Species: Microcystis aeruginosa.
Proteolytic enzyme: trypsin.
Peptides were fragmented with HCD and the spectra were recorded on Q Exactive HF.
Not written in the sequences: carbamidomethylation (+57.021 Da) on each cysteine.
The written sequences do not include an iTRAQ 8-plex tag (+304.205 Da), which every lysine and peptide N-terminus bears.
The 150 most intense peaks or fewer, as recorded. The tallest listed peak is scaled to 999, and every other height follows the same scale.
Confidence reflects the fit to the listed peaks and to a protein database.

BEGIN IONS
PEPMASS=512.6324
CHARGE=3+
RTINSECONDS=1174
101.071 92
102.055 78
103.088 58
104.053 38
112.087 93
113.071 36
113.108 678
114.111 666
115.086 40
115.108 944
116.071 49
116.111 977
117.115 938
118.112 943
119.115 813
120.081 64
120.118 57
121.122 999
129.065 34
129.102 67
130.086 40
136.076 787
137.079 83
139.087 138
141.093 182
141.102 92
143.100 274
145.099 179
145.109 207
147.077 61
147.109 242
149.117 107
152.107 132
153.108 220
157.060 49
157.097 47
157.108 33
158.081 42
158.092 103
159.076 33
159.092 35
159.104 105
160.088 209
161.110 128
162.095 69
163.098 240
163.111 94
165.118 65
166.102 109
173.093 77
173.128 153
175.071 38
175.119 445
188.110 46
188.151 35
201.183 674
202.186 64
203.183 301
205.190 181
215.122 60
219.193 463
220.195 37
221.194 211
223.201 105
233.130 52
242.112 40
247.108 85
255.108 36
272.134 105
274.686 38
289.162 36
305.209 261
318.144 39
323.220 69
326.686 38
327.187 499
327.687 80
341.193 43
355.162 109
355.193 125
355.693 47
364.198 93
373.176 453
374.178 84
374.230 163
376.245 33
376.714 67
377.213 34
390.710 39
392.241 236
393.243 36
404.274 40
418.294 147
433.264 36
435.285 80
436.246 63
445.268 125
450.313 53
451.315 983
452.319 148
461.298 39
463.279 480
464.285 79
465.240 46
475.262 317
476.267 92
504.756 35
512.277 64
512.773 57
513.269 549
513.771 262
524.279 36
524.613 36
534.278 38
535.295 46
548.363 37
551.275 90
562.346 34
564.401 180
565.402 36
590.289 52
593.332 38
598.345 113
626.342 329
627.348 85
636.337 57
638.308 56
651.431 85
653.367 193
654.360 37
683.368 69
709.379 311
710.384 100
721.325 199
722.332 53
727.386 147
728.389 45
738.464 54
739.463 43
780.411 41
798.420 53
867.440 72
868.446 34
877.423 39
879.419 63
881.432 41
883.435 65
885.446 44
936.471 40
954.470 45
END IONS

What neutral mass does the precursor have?
Applying (m/z − 1.00728) × 3 yields 1534.875 Da.

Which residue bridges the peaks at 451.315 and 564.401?
Gap: 113.086 | Match: leucine or isoleucine (L/I) | Residue mass: 113.084

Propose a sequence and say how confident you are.
SAYTASSLK
Probability correct: 99%

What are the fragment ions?
reporter ion = 113.108 | reporter ion = 114.111 | reporter ion = 115.108 | reporter ion = 116.111 | reporter ion = 117.115 | reporter ion = 118.112 | reporter ion = 119.115 | reporter ion = 120.118 | reporter ion = 121.122 | Imm-Y = 136.076 | Imm-Y M+1 = 137.079 | whole tag = 305.209 | b1 = 392.241 | b1 M+1 = 393.243 | a2 = 435.285 | b2-H2O = 445.268 | y1 = 451.315 | y1 M+1 = 452.319 | b2 = 463.279 | b2 M+1 = 464.285 | y2 = 564.401 | y2 M+1 = 565.402 | a3 = 598.345 | b3 = 626.342 | b3 M+1 = 627.348 | y3 = 651.431 | b4-H2O = 709.379 | b4-H2O M+1 = 710.384 | b4 = 727.386 | b4 M+1 = 728.389 | y4 = 738.464 | y4 M+1 = 739.463 | b5-H2O = 780.411 | b5 = 798.420 | b6-H2O = 867.440 | b6-H2O M+1 = 868.446 | b6 = 885.446 | b7-H2O = 954.470

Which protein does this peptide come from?
Ferric uptake regulation protein (fur, B0JNV0), residues 2 to 10.